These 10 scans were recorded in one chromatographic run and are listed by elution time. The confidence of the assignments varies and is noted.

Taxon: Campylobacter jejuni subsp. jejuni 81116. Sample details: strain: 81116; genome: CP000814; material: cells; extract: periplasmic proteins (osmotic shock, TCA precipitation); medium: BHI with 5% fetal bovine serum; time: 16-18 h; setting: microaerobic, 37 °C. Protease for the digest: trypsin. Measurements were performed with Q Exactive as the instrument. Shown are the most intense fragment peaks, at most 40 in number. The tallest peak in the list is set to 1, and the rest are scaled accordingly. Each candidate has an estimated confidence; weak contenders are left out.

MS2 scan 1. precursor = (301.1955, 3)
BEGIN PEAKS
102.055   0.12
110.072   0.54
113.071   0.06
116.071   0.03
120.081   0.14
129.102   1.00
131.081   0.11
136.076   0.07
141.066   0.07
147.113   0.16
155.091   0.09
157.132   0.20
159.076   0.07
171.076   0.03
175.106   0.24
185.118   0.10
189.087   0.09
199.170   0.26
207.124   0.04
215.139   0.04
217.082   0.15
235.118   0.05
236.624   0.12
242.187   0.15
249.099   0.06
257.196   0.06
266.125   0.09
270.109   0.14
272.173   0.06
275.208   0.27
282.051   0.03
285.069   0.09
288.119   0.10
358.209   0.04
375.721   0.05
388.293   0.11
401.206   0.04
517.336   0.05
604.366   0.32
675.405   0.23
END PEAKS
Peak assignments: y1 at 147.113; y2 at 275.208; y3 at 388.293; y4 at 517.336; y5 at 604.366; y6 at 675.405; y1-H2O at 129.102; y2-H2O at 257.196; int(ASE-H2O) at 270.109; int(ASE) at 288.119; int(IASE) at 401.206; Imm-E at 102.055
Peptide call: IIASEIKK, 0.99
Molecular formula: C41H76N10O12
Calculated monoisotopic mass: 900.5644 Da
Explained intensity: 46%

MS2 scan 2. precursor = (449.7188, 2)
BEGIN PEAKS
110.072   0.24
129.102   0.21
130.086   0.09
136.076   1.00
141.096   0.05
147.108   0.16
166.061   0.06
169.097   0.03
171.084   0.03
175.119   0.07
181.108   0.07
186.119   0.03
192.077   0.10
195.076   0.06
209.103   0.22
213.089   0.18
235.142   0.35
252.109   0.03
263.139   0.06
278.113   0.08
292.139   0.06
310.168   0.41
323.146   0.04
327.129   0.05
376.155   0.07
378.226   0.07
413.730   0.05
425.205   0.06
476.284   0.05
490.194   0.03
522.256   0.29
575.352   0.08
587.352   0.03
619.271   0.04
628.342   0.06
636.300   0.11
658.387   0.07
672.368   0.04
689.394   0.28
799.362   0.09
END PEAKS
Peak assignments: y3 at 425.205; y4 at 522.256; y5 at 636.300; y6 at 799.362; b2 at 263.139; y1-H2O at 129.102; y1-NH3 at 130.086; y5-NH3 at 619.271; a2 at 235.142; int(PD) at 213.089; int(YN) at 278.113; int(NPD) at 327.129; int(YNPD) at 490.194; Imm-Y at 136.076
Peptide call: VYNPDYK, 0.80

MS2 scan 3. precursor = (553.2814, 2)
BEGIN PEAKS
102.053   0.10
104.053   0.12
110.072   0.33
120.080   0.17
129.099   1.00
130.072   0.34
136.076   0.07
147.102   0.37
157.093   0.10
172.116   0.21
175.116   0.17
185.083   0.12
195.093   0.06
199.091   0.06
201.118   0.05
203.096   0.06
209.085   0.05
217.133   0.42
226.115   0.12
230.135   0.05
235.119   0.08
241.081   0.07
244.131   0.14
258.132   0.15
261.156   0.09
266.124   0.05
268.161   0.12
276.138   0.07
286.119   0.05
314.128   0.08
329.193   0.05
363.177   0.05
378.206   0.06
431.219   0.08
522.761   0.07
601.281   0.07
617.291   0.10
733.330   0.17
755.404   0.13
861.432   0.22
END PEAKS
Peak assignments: y2 at 261.156; y6 at 733.330; y7 at 861.432; y7^2 at 431.219; y2-NH3 at 244.131; y5-NH3 at 601.281; a2 at 217.133; Imm-M at 104.053
Peptide call: MIKDDELNK, 0.65

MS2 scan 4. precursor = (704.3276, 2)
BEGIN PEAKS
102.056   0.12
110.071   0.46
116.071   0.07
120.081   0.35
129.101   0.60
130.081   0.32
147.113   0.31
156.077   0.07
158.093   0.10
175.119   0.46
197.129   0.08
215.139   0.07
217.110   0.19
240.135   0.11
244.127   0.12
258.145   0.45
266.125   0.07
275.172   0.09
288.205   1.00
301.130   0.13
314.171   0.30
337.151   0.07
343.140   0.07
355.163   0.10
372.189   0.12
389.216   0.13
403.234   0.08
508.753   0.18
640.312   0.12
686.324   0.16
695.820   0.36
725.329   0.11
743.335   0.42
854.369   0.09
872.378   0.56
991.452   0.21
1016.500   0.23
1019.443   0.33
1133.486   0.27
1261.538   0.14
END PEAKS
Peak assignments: y1 at 147.113; y2 at 275.172; y3 at 389.216; b6 at 743.335; b7 at 872.378; b8 at 1019.443; b9 at 1133.486; b10 at 1261.538; y1-H2O at 129.101; y2-NH3 at 258.145; y3-NH3 at 372.189; b6-H2O at 725.329; b7-H2O at 854.369; a1 at 102.056; a2 at 215.139; a8 at 991.452; prec-NH3^2 at 695.820; Imm-F at 120.081
Peptide call: ELRDNDEFNQK, 0.95
Molecular formula: C58H90N18O23
Calculated monoisotopic mass: 1406.6426 Da
Explained intensity: 51%

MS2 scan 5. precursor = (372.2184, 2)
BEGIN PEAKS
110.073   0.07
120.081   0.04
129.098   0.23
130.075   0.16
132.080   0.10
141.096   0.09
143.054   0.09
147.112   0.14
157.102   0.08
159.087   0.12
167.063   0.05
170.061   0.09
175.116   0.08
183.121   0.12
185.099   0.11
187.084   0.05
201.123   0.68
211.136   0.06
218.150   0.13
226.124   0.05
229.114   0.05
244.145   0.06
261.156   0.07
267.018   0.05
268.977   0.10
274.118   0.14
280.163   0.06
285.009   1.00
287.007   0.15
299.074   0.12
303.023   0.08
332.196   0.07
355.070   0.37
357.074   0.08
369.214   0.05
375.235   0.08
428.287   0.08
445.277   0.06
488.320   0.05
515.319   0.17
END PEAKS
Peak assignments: y1 at 147.112; y2 at 218.150; y4 at 428.287; y5 at 515.319; a2 at 201.123; int(SPLA) at 369.214
Peptide call: DISPLAK, 0.80

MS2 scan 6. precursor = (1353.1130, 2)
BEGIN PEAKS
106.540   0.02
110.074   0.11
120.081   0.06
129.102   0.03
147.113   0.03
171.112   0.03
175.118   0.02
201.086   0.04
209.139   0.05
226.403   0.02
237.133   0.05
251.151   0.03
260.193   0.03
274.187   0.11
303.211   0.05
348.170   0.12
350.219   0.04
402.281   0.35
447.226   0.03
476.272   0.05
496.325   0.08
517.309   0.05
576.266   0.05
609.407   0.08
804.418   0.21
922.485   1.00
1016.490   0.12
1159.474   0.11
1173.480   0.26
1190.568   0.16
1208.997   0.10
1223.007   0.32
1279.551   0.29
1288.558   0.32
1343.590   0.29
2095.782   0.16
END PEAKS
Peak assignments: y1 at 147.113; y2 at 303.211; y3 at 402.281; y4 at 517.309; y7 at 804.418; y9 at 1016.490; y11 at 1190.568; y1-H2O at 129.102; y12-NH3 at 1288.558; Imm-F at 120.081
Peptide call: QDGQFSVLFTKC(mmts)DSSPDSAEDVRK, 0.90
Molecular formula: C113H177N31O42S2
Calculated monoisotopic mass: 2704.2109 Da
Explained intensity: 28%
Taxon: Bos taurus

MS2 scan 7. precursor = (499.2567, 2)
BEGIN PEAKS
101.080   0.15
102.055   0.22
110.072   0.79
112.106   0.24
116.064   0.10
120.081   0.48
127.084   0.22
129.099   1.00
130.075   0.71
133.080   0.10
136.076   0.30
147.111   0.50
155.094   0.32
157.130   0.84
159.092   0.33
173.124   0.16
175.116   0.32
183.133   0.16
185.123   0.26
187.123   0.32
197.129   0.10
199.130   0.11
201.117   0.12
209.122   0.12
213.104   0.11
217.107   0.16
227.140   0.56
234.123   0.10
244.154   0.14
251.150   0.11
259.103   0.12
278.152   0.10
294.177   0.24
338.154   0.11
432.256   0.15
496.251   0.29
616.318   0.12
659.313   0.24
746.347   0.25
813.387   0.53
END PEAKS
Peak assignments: y1 at 175.116; y4 at 496.251; y5 at 659.313; y7 at 813.387; Imm-Y at 136.076
Peptide call: AIGPYSAYR, 0.75

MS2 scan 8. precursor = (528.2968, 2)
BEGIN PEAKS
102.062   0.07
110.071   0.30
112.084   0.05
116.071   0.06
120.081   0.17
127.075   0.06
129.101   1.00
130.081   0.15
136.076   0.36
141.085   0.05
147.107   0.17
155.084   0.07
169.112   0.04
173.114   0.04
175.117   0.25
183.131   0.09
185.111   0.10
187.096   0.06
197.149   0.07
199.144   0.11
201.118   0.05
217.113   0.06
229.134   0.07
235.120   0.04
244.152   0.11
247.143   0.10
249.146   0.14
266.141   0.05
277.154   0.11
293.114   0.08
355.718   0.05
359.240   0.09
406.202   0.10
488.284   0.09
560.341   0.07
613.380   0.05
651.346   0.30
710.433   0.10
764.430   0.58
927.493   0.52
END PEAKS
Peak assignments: y1 at 175.117; y3 at 359.240; y4 at 488.284; y5 at 651.346; y6 at 764.430; y7 at 927.493; Imm-Y at 136.076
Peptide call: KYLYEIAR, 0.98
Molecular formula: C50H78N12O13
Calculated monoisotopic mass: 1054.5811 Da
Explained intensity: 36%

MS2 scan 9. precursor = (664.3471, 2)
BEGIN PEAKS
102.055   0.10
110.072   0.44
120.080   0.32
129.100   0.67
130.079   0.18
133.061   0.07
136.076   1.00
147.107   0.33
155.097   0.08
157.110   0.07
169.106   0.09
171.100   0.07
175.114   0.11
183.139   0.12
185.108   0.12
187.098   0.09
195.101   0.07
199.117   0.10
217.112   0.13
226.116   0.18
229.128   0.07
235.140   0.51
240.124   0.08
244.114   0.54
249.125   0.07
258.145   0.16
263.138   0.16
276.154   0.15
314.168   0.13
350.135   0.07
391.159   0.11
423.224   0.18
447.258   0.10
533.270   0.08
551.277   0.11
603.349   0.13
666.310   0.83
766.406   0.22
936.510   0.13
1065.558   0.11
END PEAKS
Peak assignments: y4 at 447.258; y6 at 603.349; y7 at 766.406; y9 at 936.510; y10 at 1065.558; b2 at 263.138; y1-H2O at 129.100; a2 at 235.140; int(YEG) at 350.135; Imm-E at 102.055; Imm-Y at 136.076
Peptide call: VYEGIYGVNVSK, 0.85
Molecular formula: C61H94N14O19
Calculated monoisotopic mass: 1326.6820 Da
Explained intensity: 39%

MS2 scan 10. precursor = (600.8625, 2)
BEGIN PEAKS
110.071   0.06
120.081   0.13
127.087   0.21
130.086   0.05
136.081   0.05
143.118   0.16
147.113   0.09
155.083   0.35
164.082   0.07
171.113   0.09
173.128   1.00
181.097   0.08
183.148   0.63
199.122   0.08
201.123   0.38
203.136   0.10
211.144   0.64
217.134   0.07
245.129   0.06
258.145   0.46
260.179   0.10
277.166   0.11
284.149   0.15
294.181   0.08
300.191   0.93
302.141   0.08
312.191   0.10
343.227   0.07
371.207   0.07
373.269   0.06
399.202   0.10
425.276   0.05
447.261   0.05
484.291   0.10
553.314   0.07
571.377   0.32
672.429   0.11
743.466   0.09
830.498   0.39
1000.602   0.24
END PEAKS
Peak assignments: y1 at 147.113; y5 at 571.377; y6 at 672.429; y7 at 743.466; y8 at 830.498; y10 at 1000.602; b2 at 201.123; b3 at 258.145; y1-NH3 at 130.086; a2 at 173.128; int(PTI-H2O) at 294.181; int(PTI) at 312.191; int(PTII) at 425.276
Peptide call: SLGLSATPTIIK, 0.98
Molecular formula: C54H97N13O17
Calculated monoisotopic mass: 1199.7125 Da
Explained intensity: 42%